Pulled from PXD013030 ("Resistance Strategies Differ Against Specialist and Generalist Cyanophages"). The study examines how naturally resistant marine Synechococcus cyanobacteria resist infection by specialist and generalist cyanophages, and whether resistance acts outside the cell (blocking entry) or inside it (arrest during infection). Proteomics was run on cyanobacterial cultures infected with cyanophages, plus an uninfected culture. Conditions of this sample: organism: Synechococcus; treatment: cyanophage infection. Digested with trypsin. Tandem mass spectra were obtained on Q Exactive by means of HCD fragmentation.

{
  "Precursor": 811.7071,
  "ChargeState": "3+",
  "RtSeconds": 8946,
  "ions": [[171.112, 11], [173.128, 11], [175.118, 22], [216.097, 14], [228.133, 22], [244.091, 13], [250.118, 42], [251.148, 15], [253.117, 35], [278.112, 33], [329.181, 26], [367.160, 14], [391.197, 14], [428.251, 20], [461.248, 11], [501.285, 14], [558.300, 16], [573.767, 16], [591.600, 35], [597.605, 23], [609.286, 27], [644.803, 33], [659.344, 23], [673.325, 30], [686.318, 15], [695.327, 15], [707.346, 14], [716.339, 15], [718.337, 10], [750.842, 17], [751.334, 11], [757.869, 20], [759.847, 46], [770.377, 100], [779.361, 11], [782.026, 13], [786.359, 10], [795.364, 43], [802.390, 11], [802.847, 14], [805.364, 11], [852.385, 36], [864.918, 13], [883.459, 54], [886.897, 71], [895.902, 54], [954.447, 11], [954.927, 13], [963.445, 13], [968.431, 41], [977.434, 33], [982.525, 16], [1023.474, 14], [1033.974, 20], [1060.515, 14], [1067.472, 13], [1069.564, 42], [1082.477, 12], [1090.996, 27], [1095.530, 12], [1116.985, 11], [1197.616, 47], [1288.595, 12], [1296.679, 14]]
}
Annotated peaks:
* 253.117 = y2
* 367.160 = y3
* 251.148 = b2
* 573.767 = b11++
* 609.286 = b12++
* 1288.595 = b13
* 644.803 = b13++
* 695.327 = b14++
* 759.847 = b15++
* 795.364 = b16++
* 852.385 = b17++
* 895.902 = b18++
* 977.434 = b19++
* 1033.974 = b20++
* 1090.996 = b21++
* 686.318 = b14-H2O++
* 750.842 = b15-H2O++
* 751.334 = b15-NH3++
* 786.359 = b16-H2O++
* 886.897 = b18-H2O++
* 968.431 = b19-H2O++
* 1082.477 = b21-NH3++
* 171.112 = internal-GL
* 216.097 = internal-QS
* 228.133 = internal-IN
* 244.091 = internal-GDA
* 250.118 = internal-NY-CO
* 278.112 = internal-NY
* 329.181 = internal-IQS
* 391.197 = internal-YIN
Top hit: HIQSNHGLSGDAATEANSYINYA - confident, 99%
Mass error: +0.1 ppm | Neutral mass: 2432.099 Da | Residues whose order the peaks leave open: H1-I2, Q3-D11, Y22-A23